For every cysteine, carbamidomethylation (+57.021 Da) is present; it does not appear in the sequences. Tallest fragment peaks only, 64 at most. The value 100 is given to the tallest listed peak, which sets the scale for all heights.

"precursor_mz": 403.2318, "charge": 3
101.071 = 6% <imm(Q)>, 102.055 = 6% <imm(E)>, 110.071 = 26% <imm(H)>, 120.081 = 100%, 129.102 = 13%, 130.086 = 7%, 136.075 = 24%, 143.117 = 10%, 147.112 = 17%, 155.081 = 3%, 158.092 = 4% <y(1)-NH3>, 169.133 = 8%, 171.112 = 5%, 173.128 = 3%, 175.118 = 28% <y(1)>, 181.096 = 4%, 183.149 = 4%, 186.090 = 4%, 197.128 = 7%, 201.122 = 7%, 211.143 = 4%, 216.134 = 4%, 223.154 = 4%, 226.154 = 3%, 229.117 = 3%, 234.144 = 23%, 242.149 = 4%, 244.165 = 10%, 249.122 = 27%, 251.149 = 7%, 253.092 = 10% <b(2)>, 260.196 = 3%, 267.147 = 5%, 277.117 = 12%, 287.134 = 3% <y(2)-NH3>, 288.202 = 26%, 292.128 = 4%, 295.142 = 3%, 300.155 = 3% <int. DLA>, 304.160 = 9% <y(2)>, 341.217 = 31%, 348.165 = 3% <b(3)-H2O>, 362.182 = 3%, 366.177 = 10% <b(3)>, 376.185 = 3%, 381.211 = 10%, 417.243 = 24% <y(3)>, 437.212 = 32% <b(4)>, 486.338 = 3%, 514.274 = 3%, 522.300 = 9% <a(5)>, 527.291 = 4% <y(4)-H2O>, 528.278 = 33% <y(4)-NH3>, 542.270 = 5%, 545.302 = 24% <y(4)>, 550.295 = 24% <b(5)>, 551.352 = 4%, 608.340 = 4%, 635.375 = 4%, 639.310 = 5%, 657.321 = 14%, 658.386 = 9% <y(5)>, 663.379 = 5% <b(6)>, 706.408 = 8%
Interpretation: HDLALLQLER
Reliability: high, 99%
Modified residues: none
Calculated mass: 1206.6721 Da
Mass error: +1.2 ppm
Intensity explained: 37%
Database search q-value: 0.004
Order not fixed by the main ion series: H1-D2

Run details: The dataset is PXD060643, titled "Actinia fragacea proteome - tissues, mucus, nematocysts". The sample material stems from Actinia fragacea. Conditions of this sample: extract: SDT buffer protein extract, trypsin digest. enzyme=trypsin. Mass spectrometer used: Q Exactive HF.